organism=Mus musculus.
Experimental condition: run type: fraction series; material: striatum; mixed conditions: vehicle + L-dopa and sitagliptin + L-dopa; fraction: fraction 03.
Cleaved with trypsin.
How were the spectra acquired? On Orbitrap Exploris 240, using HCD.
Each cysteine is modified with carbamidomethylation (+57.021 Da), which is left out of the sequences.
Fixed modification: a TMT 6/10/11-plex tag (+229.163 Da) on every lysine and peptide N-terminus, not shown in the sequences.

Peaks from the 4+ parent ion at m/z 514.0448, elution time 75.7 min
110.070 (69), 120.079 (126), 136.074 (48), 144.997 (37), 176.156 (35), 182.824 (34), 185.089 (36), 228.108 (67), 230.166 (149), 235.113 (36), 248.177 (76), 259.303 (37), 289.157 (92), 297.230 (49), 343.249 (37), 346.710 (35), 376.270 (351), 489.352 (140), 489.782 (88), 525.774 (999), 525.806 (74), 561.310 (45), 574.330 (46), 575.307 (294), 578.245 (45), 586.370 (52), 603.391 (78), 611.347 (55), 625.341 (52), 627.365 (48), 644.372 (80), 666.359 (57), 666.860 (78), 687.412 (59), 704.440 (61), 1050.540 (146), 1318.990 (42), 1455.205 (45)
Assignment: FRGPFTDVVTTNLK (0.99)
Molecular formula: C89[13C]8H155N21[15N]2O25
Precursor error: -13.3 ppm
Matched intensity: 65%
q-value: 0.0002
Source protein: Vesicle-associated membrane protein-associated protein B (Vapb, Q9QY76)
Position in protein: 18-31
Residues whose order the peaks leave open: F1-D7, V9-T10
Ions assigned: 120.079 immonium F, 230.166 whole tag, 376.270 y1, 489.352 y2, 525.774 b7^2, 575.307 b8^2, 586.370 y3-NH3, 603.391 y3, 666.359 b10-H2O^2, 666.860 b10-H2O^2 iso1, 704.440 y4, 1050.540 b7